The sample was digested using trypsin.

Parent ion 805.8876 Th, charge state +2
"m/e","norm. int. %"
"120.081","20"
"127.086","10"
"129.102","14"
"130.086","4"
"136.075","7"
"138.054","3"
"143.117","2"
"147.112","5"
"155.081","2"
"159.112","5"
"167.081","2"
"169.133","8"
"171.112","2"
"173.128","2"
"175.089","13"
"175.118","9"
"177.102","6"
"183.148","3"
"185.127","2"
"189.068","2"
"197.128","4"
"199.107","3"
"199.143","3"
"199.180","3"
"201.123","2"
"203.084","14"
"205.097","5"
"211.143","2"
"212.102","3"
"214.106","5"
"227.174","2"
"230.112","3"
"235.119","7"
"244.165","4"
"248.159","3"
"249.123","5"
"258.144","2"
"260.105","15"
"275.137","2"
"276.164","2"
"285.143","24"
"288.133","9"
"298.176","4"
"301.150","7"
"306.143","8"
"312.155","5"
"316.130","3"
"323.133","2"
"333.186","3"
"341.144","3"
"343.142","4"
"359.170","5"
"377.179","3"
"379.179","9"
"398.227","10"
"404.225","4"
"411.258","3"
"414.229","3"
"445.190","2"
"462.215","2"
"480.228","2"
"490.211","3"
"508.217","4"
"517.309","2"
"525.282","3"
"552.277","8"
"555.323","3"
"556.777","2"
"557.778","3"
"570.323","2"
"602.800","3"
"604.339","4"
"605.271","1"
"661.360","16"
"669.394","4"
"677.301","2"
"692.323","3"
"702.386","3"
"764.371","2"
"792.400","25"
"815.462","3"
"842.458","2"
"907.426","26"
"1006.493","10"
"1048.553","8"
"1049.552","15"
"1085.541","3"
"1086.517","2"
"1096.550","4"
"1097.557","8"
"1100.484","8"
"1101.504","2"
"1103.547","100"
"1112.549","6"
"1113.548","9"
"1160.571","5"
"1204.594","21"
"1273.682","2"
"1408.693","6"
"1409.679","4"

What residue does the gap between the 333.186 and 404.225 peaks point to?
Measured gap 71.039 versus residue mass 71.037: a match to alanine (A).

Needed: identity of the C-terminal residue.
R (arginine).

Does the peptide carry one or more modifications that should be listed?
No, there is none to report.

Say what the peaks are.
175.118 [y1+], 333.186 [y3+], 404.225 [y4+], 517.309 [y5+], 604.339 [y6+], 661.360 [y7+], 792.400 [y8+], 907.426 [y9+], 1006.493 [y10+], 1103.547 [y11+], 552.277 [y11++], 1204.594 [y12+], 602.800 [y12++], 1408.693 [y14+], 203.084 [b2+], 260.105 [b3+], 508.217 [b5+], 605.271 [b6+], 1085.541 [y11-H2O+], 1086.517 [y11-NH3+], 490.211 [b5-H2O+], 175.089 [a2+], 480.228 [a5+], 169.133 [internal PV-CO], 171.112 [internal TP-CO], 173.128 [internal SL-CO], 177.102 [internal GF-CO], 185.127 [internal LA], 189.068 [internal MG], 197.128 [internal PV], 199.107 [internal TP], 201.123 [internal SL], 205.097 [internal GF], 212.102 [internal ASA-H2O], 230.112 [internal ASA], 249.123 [internal FT], 258.144 [internal GSL], 288.133 [internal GFT-H2O], 298.176 [internal TPV], 306.143 [internal GFT], 312.155 [internal PVD], 120.081 [immonium F]

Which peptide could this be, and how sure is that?
1. AMGFTPVDMGSLASAR | very strong, 99%

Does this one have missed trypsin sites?
Missed cleavages: none.